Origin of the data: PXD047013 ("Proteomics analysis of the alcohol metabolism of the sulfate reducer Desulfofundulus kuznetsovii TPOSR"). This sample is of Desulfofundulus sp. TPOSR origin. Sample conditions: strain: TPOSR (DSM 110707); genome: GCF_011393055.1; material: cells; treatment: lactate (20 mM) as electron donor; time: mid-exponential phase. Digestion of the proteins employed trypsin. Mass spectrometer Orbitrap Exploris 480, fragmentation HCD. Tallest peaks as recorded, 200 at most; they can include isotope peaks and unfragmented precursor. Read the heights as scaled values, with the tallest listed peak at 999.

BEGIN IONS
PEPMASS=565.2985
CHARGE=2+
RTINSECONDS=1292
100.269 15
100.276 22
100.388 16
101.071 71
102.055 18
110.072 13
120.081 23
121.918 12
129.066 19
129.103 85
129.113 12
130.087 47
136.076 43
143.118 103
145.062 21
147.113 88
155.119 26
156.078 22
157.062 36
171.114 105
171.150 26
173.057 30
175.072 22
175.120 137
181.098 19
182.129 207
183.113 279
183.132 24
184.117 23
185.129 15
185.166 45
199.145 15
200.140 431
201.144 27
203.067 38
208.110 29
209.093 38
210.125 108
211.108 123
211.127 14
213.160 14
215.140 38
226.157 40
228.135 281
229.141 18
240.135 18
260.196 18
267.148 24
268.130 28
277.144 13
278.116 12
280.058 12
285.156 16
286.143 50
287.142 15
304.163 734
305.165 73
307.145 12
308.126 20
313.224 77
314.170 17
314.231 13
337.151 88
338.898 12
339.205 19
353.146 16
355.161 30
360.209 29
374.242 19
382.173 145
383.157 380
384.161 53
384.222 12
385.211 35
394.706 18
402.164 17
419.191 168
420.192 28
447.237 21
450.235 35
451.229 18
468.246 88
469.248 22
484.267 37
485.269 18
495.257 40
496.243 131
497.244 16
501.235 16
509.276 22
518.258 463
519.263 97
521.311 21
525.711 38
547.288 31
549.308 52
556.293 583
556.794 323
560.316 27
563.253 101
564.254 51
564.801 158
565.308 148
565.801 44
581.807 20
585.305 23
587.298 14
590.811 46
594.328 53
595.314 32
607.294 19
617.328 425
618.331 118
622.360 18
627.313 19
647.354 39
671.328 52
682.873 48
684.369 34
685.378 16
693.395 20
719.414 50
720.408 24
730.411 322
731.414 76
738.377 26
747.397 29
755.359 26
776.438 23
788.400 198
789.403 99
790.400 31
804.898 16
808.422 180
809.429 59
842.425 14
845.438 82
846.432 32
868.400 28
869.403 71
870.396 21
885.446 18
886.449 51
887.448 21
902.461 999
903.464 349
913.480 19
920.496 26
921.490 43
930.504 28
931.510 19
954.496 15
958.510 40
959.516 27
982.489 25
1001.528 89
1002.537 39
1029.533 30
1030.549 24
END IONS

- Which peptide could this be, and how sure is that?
  - QVGDLVVDER (confidence 99%)

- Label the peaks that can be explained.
  101.071 a1, 102.055 E immonium, 129.113 R immonium, 145.062 int GD-CO, 171.150 int VV-CO, 173.057 int GD, 175.120 y1, 185.166 int LV-CO, 199.145 int VV, 200.140 a2, 201.144 a2+i, 210.125 b2-H2O, 211.108 b2-NH3, 211.127 b2-H2O+i, 213.160 int LV, 228.135 b2, 267.148 b3-H2O, 268.130 b3-NH3, 285.156 b3, 286.143 int GDL, 304.163 y2, 305.165 y2+i, 314.170 int VVD, 382.173 b4-H2O, 383.157 b4-NH3, 384.161 b4-NH3+i, 385.211 int VGDL, 402.164 y3-NH3, 419.191 y3, 420.192 y3+i, 495.257 b5-H2O, 496.243 b5-NH3, 497.244 b5-NH3+i, 501.235 y4-NH3, 518.258 y4, 519.263 y4+i, 556.293 prec-H2O(2+), 556.794 prec-H2O(2+)+i, 594.328 b6-H2O, 595.314 b6-NH3, 617.328 y5, 618.331 y5+i, 693.395 b7-H2O, 730.411 y6, 731.414 y6+i, 808.422 b8-H2O, 809.429 b8-H2O+i, 845.438 y7, 902.461 y8, 903.464 y8+i, 1001.528 y9, 1002.537 y9+i